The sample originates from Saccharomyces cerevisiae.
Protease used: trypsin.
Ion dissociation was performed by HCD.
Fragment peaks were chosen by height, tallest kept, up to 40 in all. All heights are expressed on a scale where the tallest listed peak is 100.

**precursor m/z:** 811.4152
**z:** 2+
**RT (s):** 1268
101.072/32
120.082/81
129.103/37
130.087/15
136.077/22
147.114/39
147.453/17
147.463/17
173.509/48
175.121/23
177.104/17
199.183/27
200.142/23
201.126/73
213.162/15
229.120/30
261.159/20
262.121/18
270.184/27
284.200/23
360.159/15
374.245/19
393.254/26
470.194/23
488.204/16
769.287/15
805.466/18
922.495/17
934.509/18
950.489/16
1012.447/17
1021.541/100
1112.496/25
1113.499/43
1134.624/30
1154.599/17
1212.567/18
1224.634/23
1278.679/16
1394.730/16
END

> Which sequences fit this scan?
#1 DLDGSISENQGLFVK (confidence 99%)

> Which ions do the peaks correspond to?
imm. Q 101.072
imm. F 120.082
y1-H2O 129.103
y1-NH3 130.087
y1 147.114
a2 201.126
b2 229.120
y3 393.254
b5-H2O 470.194
b5 488.204
y7 805.466
y8 934.509
y9 1021.541
y10 1134.624
y12 1278.679

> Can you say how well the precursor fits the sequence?
That is an error of +10.1 ppm, since the calculated m/z is 811.4070.

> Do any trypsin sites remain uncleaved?
No, none.